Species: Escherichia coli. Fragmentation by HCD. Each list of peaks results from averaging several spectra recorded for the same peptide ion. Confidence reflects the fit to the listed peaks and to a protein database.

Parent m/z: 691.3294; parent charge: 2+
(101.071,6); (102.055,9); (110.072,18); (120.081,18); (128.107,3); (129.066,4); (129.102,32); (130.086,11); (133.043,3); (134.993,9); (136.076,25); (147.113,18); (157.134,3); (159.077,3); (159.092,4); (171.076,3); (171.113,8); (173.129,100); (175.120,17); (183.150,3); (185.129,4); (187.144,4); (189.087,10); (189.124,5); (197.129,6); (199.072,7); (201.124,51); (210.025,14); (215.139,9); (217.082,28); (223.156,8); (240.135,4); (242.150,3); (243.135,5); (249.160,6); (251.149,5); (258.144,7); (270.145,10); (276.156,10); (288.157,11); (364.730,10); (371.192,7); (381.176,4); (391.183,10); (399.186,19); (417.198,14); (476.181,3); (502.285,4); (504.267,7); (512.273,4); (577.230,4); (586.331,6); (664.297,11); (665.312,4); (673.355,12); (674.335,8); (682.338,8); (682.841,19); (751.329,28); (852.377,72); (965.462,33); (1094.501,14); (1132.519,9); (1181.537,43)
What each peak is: 147.113 y1, 276.156 y2, 391.183 y3, 504.267 y4, 664.297 y5, 751.329 y6, 852.377 y7, 965.462 y8, 1094.501 y9, 1181.537 y10, 201.124 b2, 288.157 b3, 417.198 b4, 129.102 y1-H2O, 130.086 y1-NH3, 258.144 y2-H2O, 270.145 b3-H2O, 399.186 b4-H2O, 512.273 b5-H2O, 173.129 a2, 171.076 TS-H2O internal, 187.144 IT-CO internal, 189.087 TS internal, 197.129 IT-H2O internal, 199.072 SE-H2O internal, 215.139 IT internal, 217.082 SE internal, 243.135 EI internal, 476.181 SC(cam)LD internal, 102.055 imm. E, 133.043 imm. C(cam)
Best hit: SLSEITSC(cam)LDEK
Match confidence: 0.99
Lower-ranked matches: none
Chemical formula: C56H96N14O24S | Theoretical neutral mass: 1380.6443 Da | Intensity explained: 69% | Cleavages seen: 10 of 11 | Order not fixed by the main ion series: S1-L2